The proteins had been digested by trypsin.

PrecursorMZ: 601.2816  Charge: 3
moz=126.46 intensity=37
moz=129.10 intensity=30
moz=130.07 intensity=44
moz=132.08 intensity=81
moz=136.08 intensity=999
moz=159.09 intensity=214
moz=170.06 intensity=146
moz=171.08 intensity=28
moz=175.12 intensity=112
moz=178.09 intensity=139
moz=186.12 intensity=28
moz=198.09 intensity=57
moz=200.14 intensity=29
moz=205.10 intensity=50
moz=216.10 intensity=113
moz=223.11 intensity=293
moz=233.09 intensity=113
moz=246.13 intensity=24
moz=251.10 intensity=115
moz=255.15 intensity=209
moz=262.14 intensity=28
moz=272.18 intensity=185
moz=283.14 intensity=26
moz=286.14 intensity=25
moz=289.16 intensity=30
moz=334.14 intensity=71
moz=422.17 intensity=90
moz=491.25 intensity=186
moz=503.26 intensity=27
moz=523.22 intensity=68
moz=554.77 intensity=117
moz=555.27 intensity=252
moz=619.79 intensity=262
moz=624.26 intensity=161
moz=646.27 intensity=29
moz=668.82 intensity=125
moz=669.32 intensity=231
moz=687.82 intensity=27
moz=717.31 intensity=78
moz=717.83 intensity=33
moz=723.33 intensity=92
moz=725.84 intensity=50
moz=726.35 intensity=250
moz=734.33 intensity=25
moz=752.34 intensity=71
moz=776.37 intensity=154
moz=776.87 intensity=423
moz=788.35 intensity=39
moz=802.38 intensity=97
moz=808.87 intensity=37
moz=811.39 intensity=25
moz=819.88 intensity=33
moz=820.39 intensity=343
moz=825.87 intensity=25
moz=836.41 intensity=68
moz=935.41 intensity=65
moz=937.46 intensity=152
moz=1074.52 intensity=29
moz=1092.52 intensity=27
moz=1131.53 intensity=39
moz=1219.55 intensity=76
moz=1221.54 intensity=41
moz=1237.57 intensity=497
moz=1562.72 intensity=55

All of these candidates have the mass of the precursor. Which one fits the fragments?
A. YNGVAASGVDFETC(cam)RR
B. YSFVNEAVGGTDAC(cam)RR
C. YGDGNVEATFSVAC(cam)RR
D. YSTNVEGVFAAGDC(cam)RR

Candidate D, YSTNVEGVFAAGDC(cam)RR.

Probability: 99%
Annotated peaks: 136.08 (imm. Y) | 1237.57 (y11) | 223.11 (a2) | 491.25 (y3) | 776.37 (y14(2+)) | 668.82 (y12(2+)) | 554.77 (y10(2+)) | 251.10 (b2) | 233.09 (b2-18) | 216.10 (TN internal) | 175.12 (y1) | 717.31 (y6-17) | 1219.55 (y11-18) | 334.14 (b3-18) | 935.41 (y8-17) | 198.09 (TN-18 internal) | 725.84 (y13(2+)) | 788.35 (y7-17) | 819.88 (y15(2+)) | 646.27 (y5-17) | 286.14 (VEG internal) | 734.33 (y6) | 246.13 (y3(2+))
Probable co-eluting peptide: WLEDQGHTLVTTC(cam)DK [z=3] - 262.14 (y2) | 422.17 (y3) | 523.22 (y4) | 624.26 (y5) | 723.33 (y6) | 1074.52 (y9)